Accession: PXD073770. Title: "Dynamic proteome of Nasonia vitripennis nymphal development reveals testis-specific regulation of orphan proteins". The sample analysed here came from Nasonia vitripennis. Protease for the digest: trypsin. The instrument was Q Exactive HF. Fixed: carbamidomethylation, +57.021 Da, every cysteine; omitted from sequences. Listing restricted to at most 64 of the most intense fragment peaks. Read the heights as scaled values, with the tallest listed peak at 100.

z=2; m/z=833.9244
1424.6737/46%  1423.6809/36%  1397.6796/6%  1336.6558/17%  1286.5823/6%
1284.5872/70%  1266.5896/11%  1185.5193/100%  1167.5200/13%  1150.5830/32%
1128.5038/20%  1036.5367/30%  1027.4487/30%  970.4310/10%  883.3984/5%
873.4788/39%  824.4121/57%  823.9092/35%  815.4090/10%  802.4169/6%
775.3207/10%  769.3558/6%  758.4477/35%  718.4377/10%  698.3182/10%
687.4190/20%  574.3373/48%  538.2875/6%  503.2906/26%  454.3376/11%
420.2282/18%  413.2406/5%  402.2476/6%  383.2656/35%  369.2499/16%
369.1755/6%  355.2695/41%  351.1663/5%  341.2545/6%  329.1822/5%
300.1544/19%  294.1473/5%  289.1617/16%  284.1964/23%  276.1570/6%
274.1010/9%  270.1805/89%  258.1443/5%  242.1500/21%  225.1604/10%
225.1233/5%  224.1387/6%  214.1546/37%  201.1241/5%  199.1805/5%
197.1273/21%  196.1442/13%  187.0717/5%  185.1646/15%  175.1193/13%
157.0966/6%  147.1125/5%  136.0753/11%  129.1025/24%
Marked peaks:
a2: 129.1025
immonium Y: 136.0753
y1: 147.1125
b2: 157.0966
y2-H2O: 258.1443
b3: 270.1805
y2: 276.1570
internal GLI: 284.1964
a4: 355.2695
b4: 383.2656
y4: 538.2875
y5: 698.3182
y6: 769.3558
y7: 883.3984
y8: 970.4310
y9: 1027.4487
y10: 1128.5038
y11-H2O: 1167.5200
y11: 1185.5193
y12-H2O: 1266.5896
y12: 1284.5872
y13: 1397.6796
Match: VGLIVGTGSNACYVEK
Conf.: 0.99
Chemical formula: C72H119N19O24S | Monoisotopic mass: 1665.8396 Da | Precursor mass error: -3.2 ppm | Measured neutral mass: 1665.834 Da
Apparently also in the isolation window: QLSGENYDAIATINR (2+, m/z 832.92): y1 175.1193, b2 242.1500, y2 289.1617, b3 329.1822, y3 402.2476, y4 503.2906, y6 687.4190, y7 758.4477, y8 873.4788, y9 1036.5367, y10 1150.5830, y12 1336.6558, y13 1423.6809